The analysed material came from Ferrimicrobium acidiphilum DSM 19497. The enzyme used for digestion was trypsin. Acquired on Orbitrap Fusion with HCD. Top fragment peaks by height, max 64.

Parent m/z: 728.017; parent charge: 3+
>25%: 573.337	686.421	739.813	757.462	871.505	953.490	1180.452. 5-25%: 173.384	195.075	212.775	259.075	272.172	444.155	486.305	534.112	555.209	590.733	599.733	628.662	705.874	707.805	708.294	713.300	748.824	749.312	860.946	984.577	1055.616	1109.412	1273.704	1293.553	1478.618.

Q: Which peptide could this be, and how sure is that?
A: EM[Oxidation]GQYFHW[Dioxidation]ALNALSTLPR
Certainty: 90%
Not ruled out: nothing close

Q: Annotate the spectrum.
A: y2 at 272.172; y4 at 486.305; y5 at 573.337; y6 at 686.421; y7 at 757.462; y8 at 871.505; y9 at 984.577; y10 at 1055.616; y11 at 1273.704; y12^2+ at 705.874; y14^2+ at 860.946; y16^2+ at 953.490; b9^2+ at 599.733; b11^2+ at 713.300; b12^2+ at 748.824; b2-H2O at 259.075; b4-H2O at 444.155; b8-H2O at 1109.412; b8-H2O^2+ at 555.209; b9-H2O at 1180.452; b9-H2O^2+ at 590.733; b10-H2O at 1293.553; b12-H2O at 1478.618; b12-H2O^2+ at 739.813

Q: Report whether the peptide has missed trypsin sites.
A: None.

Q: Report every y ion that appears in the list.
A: y2, y4, y5, y6, y7, y8, y9, y10, y11, y12, y14 and y16.

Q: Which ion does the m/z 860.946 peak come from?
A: For m/z 860.946, the assignment is y14^2+: the last 14 residues (YFHWALNALSTLPR), charge 2+.